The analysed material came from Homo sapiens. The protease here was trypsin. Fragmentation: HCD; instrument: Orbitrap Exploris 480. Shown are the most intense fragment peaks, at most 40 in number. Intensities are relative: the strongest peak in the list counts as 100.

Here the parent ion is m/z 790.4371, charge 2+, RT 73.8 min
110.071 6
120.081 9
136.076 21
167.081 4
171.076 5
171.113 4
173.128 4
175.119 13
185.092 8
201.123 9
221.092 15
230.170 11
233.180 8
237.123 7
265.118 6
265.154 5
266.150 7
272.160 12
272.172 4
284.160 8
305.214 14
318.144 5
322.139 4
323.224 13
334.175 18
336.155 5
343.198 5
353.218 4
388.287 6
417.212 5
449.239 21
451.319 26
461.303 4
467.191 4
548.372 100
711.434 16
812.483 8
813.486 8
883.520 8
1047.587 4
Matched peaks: 451.319 is y1 +K(tmtpro); 548.372 is y2 +P; 711.434 is y3 +Y; 812.483 is y4 +T; 883.520 is y5 +A; 221.092 is b2 +YG; 334.175 is b3 +L; 171.113 is int GL; 173.128 is int VT-CO; 201.123 is int VT; 237.123 is int TY-CO; 265.118 is int TY; 318.144 is int TYA-H2O; 336.155 is int TYA; 136.076 is Imm-Y; 305.214 is whole tag; 813.486 is y4 isotope
Ranked matches: {"YGLVTYATYPK(tmtpro)": 0.99}
PTMs: a TMTpro tag on K11
Theoretical neutral mass: 1578.8618 Da
Bond coverage: 7 of 10
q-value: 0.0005
From protein: Complement factor B (CFB, P00751)
Measured neutral mass: 1578.860 Da